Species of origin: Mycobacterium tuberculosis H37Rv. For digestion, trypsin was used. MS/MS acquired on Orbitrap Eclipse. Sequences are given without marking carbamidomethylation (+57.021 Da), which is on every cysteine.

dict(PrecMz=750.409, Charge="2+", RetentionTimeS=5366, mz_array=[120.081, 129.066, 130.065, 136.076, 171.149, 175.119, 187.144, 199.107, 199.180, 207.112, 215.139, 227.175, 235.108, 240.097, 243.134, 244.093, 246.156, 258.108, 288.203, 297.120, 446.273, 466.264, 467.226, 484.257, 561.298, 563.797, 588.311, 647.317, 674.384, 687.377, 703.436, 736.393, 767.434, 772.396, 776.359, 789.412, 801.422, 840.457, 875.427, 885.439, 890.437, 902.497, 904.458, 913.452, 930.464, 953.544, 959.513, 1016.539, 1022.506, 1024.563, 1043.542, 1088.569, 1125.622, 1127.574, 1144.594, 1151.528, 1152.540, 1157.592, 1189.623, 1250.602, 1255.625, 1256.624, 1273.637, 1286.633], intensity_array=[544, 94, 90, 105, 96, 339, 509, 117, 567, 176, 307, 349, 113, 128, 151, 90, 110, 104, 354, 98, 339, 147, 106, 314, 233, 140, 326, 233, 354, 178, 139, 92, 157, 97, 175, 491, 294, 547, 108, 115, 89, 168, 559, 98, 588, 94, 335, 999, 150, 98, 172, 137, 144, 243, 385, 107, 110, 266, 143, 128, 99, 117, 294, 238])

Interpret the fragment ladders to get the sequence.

Converting the precursor at m/z 750.409 (2+) to neutral mass gives 1498.803 Da.

y fragments, read from the C-terminus, starting with one water and one proton (19.018):
y1 175.119: +156.101 = R
y2 288.203: +113.084 = L/I
y4 446.273: +158.070 = a mass that would fit A + S, or G + T
y5 561.298: +115.025 = D
y6 674.384: +113.086 = L/I
y7 789.412: +115.028 = D
y8 902.497: +113.085 = L/I
y9 959.513: +57.016 = G
y10 1016.539: +57.026 = G
y11 1144.594: +128.055 = Q
y12 1273.637: +129.043 = E
Step from the final y ion to the whole peptide (MH+): 226.17 = possibly L/I + L/I

The steps fix (226.17 Da)EQGGLDLD(158.070 Da)LR, where a mass stands for residues that they leave open. Any L could be I.

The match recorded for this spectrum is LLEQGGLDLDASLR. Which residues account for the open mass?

LL accounts for the 226.17 gap (calc. 226.168).
AS accounts for the 158.070 gap (calc. 158.069).
Peptide mass: 1498.799 Da (calculated).

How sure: 99%
Assigned peaks: 175.119 [y1] | 199.180 [a2] | 227.175 [b2] | 240.097 [internal-EQ-H2O] | 243.134 [internal-LE] | 258.108 [internal-EQ] | 288.203 [y2] | 446.273 [y4] | 466.264 [b4-H2O] | 561.298 [y5] | 563.797 [y11-H2O 2+] | 674.384 [y6] | 789.412 [y7] | 902.497 [y8] | 959.513 [y9] | 1016.539 [y10] | 1127.574 [y11-NH3] | 1144.594 [y11] | 1255.625 [y12-H2O] | 1256.624 [y12-NH3] | 1273.637 [y12]
Probably co-isolated: TLENLENVANDIR/2 at m/z 750.89, with 215.139 [b2] | 588.311 [y5] | 687.377 [y6] | 801.422 [y7] | 930.464 [y8] | 1043.542 [y9] | 1157.592 [y10] | 1286.633 [y11]